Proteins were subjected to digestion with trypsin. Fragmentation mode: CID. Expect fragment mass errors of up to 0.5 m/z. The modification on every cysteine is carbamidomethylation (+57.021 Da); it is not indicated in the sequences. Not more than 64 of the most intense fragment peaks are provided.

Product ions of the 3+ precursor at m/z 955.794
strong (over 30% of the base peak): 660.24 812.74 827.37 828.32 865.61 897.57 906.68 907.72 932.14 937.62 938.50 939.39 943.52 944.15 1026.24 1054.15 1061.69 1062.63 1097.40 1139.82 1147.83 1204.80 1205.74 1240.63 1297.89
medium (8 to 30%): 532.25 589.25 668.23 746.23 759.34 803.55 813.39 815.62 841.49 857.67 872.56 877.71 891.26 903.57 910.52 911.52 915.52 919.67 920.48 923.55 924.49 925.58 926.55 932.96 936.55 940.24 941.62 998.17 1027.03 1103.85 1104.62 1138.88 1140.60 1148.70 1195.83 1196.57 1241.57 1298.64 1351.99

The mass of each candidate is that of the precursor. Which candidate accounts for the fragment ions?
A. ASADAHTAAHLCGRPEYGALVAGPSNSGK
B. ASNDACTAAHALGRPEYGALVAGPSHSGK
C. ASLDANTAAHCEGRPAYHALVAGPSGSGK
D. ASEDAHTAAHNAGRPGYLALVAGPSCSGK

C, i.e. ASLDANTAAHCEGRPAYHALVAGPSGSGK.

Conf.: very high
Matched peaks:
532.25 y6
589.25 y7
660.24 y8
759.34 y9
812.74 y17^2
827.37 y25^3
865.61 y26^3
872.56 y10
877.71 y18^2
925.58 y11-18
932.14 y28^3
943.52 y11
1026.24 y20^2
1054.15 b20^2
1061.69 y21^2
1097.40 y22^2
1103.85 b21^2
1147.83 y23^2
1204.80 y24^2
1297.89 y26^2
1298.64 b13